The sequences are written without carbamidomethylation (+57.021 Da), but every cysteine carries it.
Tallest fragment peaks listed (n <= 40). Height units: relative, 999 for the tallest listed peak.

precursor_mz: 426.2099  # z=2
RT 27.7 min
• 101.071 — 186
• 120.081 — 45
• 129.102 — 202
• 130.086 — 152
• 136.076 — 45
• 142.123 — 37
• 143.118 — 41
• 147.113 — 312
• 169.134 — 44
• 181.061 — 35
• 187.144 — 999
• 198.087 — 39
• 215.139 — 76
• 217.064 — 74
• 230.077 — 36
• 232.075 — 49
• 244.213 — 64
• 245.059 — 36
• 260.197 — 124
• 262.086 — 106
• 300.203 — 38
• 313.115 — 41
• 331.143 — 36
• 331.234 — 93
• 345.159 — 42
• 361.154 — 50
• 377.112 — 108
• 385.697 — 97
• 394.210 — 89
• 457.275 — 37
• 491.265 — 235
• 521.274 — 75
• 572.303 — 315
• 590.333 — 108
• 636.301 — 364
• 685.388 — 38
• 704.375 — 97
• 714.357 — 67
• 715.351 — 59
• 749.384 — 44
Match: M(+15.99)NVCALK, probability 99%
PTMs: oxidation on M1 | Theoretical neutral mass: 850.4041 Da | Share of listed intensity explained: 36% | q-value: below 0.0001 | Species: Entamoeba histolytica | Precursor neutral mass: 850.405 Da
What each peak is:
y1-H2O	129.10
y1-NH3	130.09
y1	147.11
b2-CH4SO	198.09
b2-NH3	245.06
y2	260.20
b2	262.09
VCA internal	331.14
y3	331.23
CAL internal	345.16
b3	361.15
precursor-CH4SO^2+	394.21
y4	491.27
y5	590.33
y6	704.38

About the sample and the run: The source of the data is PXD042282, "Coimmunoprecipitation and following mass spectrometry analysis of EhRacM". Species sampled: Entamoeba histolytica HM-1:IMSS. Sample details: strain: HM-1:IMSS; material: trophozoites; genotype: empty vector (pEhEx-HA mock); treatment: DSP crosslinking; medium: BIS medium; extract: anti-HA co-immunoprecipitation eluate. The sample was digested using trypsin. Recorded on Orbitrap Fusion Lumos.